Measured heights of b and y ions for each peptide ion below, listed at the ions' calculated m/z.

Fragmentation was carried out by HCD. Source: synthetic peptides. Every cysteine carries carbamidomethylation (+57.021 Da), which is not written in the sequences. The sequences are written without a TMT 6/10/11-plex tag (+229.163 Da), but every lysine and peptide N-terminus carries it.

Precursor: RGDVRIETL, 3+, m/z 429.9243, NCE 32
132.1019 35 y1
193.6393 6 b1++
233.1496 21 y2
279.6635 100 b3++
329.1977 6 b4++
407.2483 12 b5++
463.7903 3 b6++
528.3116 9 b7++
558.3197 9 b3
578.8354 6 b8++
730.4457 29 y6
845.4727 6 y7

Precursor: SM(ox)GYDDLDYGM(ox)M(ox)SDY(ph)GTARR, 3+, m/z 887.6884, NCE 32
175.1190 17 y1
280.6668 8 y5++
317.2022 4 b1
331.2201 3 y2
402.1816 100 y6++
459.6951 6 y7++
464.2376 2 b2
503.2111 12 y8++
521.2591 3 b3
560.3263 3 y5
576.7288 6 y9++
678.7573 8 y11++
684.3224 4 b4
760.2889 30 y12++
799.3494 11 b5
803.3560 18 y6
874.3444 10 y14++
914.3763 25 b6
918.3829 7 y7
931.8579 4 y15++
1005.4150 7 y8
1027.4603 7 b7
1142.4873 40 b8
1305.5507 4 b9
1362.5721 4 b10

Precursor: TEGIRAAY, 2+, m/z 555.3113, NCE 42
182.0812 29 y1
253.1183 10 y2
331.2179 15 b1
393.7372 30 b5++
429.2558 7 b6++
460.2605 30 b2
464.7743 5 b7++
480.2565 7 y4
517.2819 100 b3
593.3406 3 y5
630.3660 40 b4
650.3621 43 y6
779.4046 13 y7

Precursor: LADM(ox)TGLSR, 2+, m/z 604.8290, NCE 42
175.1190 86 y1
262.1510 12 y2
343.2543 55 b1
375.2350 4 y3
414.2914 32 b2
432.2565 79 y4
529.3184 100 b3
533.3042 23 y5
676.3537 4 b4
680.3396 5 y6
777.4014 2 b5
834.4229 7 b6
866.4036 1 y8
947.5070 2 b7

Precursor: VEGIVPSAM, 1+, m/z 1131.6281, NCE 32
329.2386 9 b1
405.1802 8 y4
458.2812 13 b2
504.2487 2 y5
515.3027 31 b3
628.3867 100 b4
727.4551 92 b5
824.5079 1 b6
911.5400 5 b7
982.5771 4 b8

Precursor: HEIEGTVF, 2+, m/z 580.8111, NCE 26
166.0863 21 y1
265.1547 26 y2
367.2291 3 b1
369.7028 26 b4++
398.2136 33 b5++
448.7374 54 b6++
496.2717 13 b2
498.2716 10 b7++
609.3558 28 b3
738.3984 26 b4
795.4199 21 b5
896.4675 100 b6
995.5359 26 b7